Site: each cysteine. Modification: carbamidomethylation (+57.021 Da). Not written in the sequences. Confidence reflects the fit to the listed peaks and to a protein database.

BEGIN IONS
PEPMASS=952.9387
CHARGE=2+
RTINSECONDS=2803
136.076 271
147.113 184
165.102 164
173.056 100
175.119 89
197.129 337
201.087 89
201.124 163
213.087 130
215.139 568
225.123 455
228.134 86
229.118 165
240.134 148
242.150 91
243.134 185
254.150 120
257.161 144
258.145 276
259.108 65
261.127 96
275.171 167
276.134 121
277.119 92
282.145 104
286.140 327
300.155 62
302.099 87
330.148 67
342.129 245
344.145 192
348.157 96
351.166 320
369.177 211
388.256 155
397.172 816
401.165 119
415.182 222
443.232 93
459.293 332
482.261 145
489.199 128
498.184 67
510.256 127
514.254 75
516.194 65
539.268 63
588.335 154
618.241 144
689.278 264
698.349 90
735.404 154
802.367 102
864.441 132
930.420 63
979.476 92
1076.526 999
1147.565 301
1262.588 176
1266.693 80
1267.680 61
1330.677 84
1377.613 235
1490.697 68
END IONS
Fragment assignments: 1076.526: y9; 397.172: b4-H2O; 215.139: a2; 225.123: b2-H2O; 459.293: y4; 286.140: internal-LGD; 1147.565: y10; 258.145: y2-NH3; 689.278: internal-PDEFEA; 342.129: internal-PDE; 1377.613: y12; 415.182: b4; 344.145: internal-DLD; 243.134: b2; 147.113: y1; 1262.588: y11; 275.171: y2; 229.118: internal-DL; 201.124: internal-DL-CO; 388.256: y3; 735.404: y6; 588.335: y5; 257.161: y2-H2O; 618.241: internal-PDEFE; 864.441: y7; 213.087: internal-PD; 489.199: internal-PDEF; 510.256: b5-H2O; 401.165: internal-GDLD; 282.145: b3-H2O; 173.056: internal-GD; 348.157: internal-FEA; 979.476: y8; 277.119: internal-EF; 242.150: internal-LQ; 201.087: internal-EA; 302.099: internal-DDA; 1490.697: y13; 330.148: internal-FEA-H2O; 259.108: internal-EF-H2O; 300.155: b3
Top candidate: ELGDLDDAPDEFEALQK
Estimated confidence: 99%
Chemical formula: C82H125N19O33 | Matched intensity: 75% | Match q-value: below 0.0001 | Taxon: Aliivibrio salmonicida | Neutral mass: 1903.863 Da | Residues the ladder does not order: E1-L2

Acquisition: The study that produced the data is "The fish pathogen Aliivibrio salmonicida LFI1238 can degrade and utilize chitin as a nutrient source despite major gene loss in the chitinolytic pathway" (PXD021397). Organism of origin: Aliivibrio salmonicida LFI1238. Experimental condition: strain: LFI1238; medium: minimal medium with 1% beta-chitin as sole carbon source; time: mid-exponential phase. The proteins were cleaved with trypsin. Note that the data were acquired on Q Exactive with HCD fragmentation.